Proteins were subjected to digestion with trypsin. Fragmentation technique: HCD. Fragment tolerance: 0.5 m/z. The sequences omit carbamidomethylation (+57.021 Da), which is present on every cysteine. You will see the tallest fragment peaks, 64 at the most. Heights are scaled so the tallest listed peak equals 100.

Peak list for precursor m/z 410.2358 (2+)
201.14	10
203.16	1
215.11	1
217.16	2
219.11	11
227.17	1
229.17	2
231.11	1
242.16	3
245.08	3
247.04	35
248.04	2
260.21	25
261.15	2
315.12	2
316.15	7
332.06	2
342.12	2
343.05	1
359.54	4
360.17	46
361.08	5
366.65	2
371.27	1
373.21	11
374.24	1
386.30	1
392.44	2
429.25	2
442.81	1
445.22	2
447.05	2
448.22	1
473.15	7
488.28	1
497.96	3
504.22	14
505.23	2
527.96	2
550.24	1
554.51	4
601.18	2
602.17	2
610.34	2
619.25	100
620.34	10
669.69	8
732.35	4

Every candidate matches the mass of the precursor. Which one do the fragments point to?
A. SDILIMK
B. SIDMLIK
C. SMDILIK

Best fit: B

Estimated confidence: 0.99
Fragment ions:
ion	m/z
y2	260.21
y3	373.21
y4	504.22
y5	619.25
y6	732.35
b2	201.14
b3	316.15
y2-H2O	242.16
y5-NH3	602.17
y3 M+1	374.24
y4 M+1	505.23
y5 M+1	620.34